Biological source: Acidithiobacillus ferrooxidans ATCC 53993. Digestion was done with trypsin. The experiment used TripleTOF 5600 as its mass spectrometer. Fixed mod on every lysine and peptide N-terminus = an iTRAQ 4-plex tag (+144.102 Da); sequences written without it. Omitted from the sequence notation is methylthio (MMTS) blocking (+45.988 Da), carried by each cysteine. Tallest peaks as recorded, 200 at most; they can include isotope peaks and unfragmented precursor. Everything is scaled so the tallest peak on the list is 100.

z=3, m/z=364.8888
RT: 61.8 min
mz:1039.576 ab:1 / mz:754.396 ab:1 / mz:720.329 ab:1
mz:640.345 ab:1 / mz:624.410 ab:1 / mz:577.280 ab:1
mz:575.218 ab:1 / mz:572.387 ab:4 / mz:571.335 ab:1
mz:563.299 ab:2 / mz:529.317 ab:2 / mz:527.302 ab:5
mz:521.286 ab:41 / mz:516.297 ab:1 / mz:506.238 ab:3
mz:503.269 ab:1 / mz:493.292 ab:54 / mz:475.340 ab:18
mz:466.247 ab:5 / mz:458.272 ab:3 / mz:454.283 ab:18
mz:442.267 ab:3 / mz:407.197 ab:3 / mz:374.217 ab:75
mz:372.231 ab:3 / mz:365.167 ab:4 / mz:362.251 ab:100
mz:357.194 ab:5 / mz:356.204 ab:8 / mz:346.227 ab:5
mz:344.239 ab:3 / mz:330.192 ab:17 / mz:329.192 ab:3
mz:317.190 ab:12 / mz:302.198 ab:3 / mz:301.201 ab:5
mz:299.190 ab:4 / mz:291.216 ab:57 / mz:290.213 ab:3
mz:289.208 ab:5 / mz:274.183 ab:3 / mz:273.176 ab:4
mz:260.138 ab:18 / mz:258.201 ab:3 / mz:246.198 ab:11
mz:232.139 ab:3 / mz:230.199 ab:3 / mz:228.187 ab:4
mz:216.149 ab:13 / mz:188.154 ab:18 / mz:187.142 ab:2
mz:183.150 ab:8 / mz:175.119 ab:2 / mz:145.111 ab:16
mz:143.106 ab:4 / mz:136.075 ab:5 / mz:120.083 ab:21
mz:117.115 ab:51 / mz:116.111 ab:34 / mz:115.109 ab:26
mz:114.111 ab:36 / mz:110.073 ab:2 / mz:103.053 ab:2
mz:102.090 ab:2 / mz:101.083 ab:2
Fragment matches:
m/z 291.216: y1 +K
m/z 362.251: y2 +A
m/z 475.340: y3 +I
m/z 572.387: y4 +P
m/z 216.149: b1 +A
m/z 317.190: b2 +T
m/z 374.217: b3 +G
m/z 521.286: b4 +F
m/z 299.190: b2-H2O
m/z 356.204: b3-H2O
m/z 503.269: b4-H2O
m/z 188.154: a1
m/z 346.227: a3
m/z 493.292: a4
m/z 120.083: F immonium
m/z 145.111: whole tag
m/z 114.111: reporter ion
m/z 115.109: reporter ion
m/z 116.111: reporter ion
m/z 117.115: reporter ion
What it could be:
  ATGFPIAK - 0.99
Chemical formula: C46[13C]6H85N11[15N]2O12
Calculated monoisotopic mass: 1091.6583 Da
Precursor mass error: -12.5 ppm
Share of listed intensity explained: 77%
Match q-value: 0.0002
Protein: Carbamoyl phosphate synthase large chain (carB, A0A2W1K5Q4)
Protein's organism: Acidithiobacillus ferrooxidans
Residues the ladder does not order: none